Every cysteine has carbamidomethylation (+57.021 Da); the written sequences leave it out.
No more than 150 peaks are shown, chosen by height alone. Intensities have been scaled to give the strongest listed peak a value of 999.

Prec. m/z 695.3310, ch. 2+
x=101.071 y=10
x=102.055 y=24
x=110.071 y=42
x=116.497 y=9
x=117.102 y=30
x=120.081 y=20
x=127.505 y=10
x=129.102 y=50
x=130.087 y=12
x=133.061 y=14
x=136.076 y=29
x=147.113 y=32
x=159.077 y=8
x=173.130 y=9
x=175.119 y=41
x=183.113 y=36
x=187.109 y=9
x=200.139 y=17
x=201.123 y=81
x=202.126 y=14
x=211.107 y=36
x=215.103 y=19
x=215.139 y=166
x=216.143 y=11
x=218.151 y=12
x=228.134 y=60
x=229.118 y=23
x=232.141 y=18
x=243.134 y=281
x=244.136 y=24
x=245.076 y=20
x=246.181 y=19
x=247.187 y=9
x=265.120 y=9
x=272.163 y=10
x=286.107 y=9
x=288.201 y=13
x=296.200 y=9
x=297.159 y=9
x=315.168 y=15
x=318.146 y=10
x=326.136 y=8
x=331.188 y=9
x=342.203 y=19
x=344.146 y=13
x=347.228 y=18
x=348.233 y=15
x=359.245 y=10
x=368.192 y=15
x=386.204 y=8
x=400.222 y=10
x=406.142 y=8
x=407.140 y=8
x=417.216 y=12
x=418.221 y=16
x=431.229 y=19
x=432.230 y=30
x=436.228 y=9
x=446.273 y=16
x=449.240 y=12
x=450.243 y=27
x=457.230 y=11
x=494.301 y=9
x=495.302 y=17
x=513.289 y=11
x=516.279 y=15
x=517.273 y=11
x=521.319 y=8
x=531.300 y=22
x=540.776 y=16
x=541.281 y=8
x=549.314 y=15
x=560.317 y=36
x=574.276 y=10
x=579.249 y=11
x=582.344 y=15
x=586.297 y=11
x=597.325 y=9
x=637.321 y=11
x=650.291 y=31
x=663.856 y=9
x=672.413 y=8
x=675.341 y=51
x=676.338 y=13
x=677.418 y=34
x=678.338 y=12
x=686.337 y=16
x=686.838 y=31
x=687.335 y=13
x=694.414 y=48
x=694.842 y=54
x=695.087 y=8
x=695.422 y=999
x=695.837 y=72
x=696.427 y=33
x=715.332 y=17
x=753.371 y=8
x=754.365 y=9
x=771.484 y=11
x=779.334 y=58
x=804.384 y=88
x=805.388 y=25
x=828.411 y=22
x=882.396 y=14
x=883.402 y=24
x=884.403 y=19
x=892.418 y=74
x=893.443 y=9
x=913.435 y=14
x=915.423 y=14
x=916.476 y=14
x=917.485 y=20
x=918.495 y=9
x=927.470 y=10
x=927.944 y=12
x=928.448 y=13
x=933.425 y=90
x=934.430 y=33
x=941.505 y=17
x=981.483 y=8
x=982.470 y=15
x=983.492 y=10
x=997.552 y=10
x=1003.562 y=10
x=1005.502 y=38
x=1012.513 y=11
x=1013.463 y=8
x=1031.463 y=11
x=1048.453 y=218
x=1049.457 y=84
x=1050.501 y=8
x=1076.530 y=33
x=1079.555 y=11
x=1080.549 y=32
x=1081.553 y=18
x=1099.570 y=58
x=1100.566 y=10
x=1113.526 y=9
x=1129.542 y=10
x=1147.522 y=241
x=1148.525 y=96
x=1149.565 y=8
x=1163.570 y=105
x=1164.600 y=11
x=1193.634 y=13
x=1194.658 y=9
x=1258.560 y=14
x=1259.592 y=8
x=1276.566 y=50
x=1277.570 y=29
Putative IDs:
* IEVDEEDNSALR: 0.99
Modified residues: none | Theoretical neutral mass: 1388.6420 Da | Precursor mass error: +4.0 ppm | Intensity explained: 38% | Neutral mass: 1388.647 Da | Stretches of unproven order: S9-A10
Identified fragments:
- 243.134: b2
- 1147.522: y10
- 1048.453: y9
- 215.139: a2
- 1148.525: y10 isotope
- 933.425: y8
- 804.384: y7
- 1049.457: y9 isotope
- 201.123: internal-EV-CO
- 675.341: y6
- 1276.566: y11
- 175.119: y1
- 211.107: internal-EV-H2O
- 560.317: y5
- 934.430: y8 isotope
- 1277.570: y11 isotope
- 805.388: y7 isotope
- 102.055: imm E
- 244.136: b2 isotope
- 229.118: internal-EV
- 245.076: internal-DE
- 342.203: b3
- 215.103: internal-VD
- 446.273: y4
- 915.423: y8-H2O
- 202.126: internal-EV-CO isotope
- 1258.560: y11-H2O
- 288.201: y2
- 344.146: internal-EVD
- 457.230: b4
- 216.143: a2 isotope
- 272.163: internal-SAL
- 187.109: internal-VD-CO
- 386.204: internal-NSAL
- 326.136: internal-EVD-H2O
- 159.077: internal-SA

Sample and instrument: Digestion was done with trypsin. MS/MS on Orbitrap Exploris 480, fragmentation by HCD.